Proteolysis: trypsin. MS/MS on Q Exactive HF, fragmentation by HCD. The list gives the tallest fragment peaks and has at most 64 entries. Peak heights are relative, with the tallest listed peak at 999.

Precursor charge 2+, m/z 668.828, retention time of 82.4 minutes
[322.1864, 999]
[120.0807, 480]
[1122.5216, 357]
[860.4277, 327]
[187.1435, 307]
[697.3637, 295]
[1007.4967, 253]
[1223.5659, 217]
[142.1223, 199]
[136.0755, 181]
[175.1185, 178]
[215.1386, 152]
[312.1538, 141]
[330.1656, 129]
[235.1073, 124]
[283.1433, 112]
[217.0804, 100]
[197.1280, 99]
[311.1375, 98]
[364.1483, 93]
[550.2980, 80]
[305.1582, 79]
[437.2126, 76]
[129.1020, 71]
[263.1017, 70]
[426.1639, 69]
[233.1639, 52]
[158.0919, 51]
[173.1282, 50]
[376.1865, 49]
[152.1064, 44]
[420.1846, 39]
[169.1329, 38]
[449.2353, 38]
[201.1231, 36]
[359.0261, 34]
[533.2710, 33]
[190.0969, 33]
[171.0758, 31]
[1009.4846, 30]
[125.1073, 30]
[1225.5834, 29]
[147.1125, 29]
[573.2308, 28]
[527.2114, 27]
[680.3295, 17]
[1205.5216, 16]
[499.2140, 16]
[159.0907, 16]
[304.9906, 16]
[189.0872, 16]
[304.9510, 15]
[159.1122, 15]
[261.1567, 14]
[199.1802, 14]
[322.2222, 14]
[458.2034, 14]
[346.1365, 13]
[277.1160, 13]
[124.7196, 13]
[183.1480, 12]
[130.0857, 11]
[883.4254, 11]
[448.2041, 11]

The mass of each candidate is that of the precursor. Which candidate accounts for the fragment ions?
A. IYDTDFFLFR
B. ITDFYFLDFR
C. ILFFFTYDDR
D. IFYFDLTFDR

The answer is B. A count of matched b and y ions gives 3 for A, 11 for B, 2 for C and 4 for D.

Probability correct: 99%
Annotated peaks:
mz,ion
120.08,imm(F)
136.08,imm(Y)
158.09,y1-NH3
175.12,y1
187.14,a2
189.09,TD-CO internal
197.13,b2-H2O
215.14,b2
217.08,TD internal
233.16,FL-CO internal
235.11,DF-CO internal
261.16,FL internal
263.10,DF internal
283.14,FY-CO internal
305.16,y2-NH3
311.14,FY internal
312.15,b3-H2O
322.19,y2
330.17,b3
346.14,TDF-H2O internal
364.15,TDF internal
376.19,FLD internal
420.18,y3-NH3
426.16,DFY internal
437.21,y3
458.20,FYF internal
527.21,TDFY internal
533.27,y4-NH3
550.30,y4
573.23,DFYF internal
697.36,y5
860.43,y6
1007.50,y7
1122.52,y8
1223.57,y9